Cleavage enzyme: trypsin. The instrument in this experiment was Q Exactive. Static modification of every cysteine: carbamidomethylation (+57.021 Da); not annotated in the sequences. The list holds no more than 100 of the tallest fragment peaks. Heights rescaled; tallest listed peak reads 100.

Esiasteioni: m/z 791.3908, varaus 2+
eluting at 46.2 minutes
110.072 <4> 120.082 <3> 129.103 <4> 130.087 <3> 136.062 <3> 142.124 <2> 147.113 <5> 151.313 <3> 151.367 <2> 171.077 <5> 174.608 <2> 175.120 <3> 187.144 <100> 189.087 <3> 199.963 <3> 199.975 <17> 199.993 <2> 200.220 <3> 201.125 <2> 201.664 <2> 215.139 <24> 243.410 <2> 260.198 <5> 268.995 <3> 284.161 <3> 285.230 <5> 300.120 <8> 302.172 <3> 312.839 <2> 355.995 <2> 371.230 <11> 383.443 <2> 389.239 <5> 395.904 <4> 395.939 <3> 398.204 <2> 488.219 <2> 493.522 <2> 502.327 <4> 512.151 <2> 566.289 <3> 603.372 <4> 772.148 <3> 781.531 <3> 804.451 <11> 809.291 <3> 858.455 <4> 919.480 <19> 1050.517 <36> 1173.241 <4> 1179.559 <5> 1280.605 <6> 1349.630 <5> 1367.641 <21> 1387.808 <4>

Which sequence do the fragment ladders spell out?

Neutral mass 1580.767 Da (precursor m/z 791.3908, 2+).

We read the y series from the C-terminus, starting from water plus a proton (19.018):
y1 147.113: +128.095 = K
y2 260.198: +113.085 = L/I
y3 389.239: +129.041 = E
y4 502.327: +113.088 = L/I
y5 603.372: +101.045 = T
y7 804.451: +201.079 = possibly N + S (order not shown)
y8 919.480: +115.029 = D
y9 1050.517: +131.037 = M
y10 1179.559: +129.042 = E
y11 1280.605: +101.046 = T
y12 1367.641: +87.036 = S
From the last y ion to the intact peptide (MH+): 214.13 = possibly L/I + T (order not shown)

b series, N-terminal end first, starting from the mass of a proton (1.007):
b2 215.139: +214.132 = possibly L/I + T (order not shown)
b3 302.172: +87.033 = S

That gives (214.132 Da)STEMD(201.079 Da)TLELK; these steps do not settle the rest. Mass does not tell L from I, so L stands for either.

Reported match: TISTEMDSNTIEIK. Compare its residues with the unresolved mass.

The gap of 214.132 is TI, calculated 214.132.
The gap of 201.079 is SN, calculated 201.075.
Calculated mass 1580.760 Da; observed 1580.767 Da.

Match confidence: 99%
Annotated peaks: 187.144 a2 | 1050.517 y9 | 215.139 b2 | 1367.641 y12 | 919.480 y8 | 804.451 y7 | 371.230 y3-H2O | 1280.605 y11 | 1179.559 y10 | 260.198 y2 | 147.113 y1 | 171.077 int ST-H2O | 389.239 y3 | 1349.630 y12-H2O | 129.103 y1-H2O | 603.372 y5 | 502.327 y4 | 130.087 y1-NH3 | 189.087 int ST | 284.161 b3-H2O | 302.172 b3 | 201.125 int IS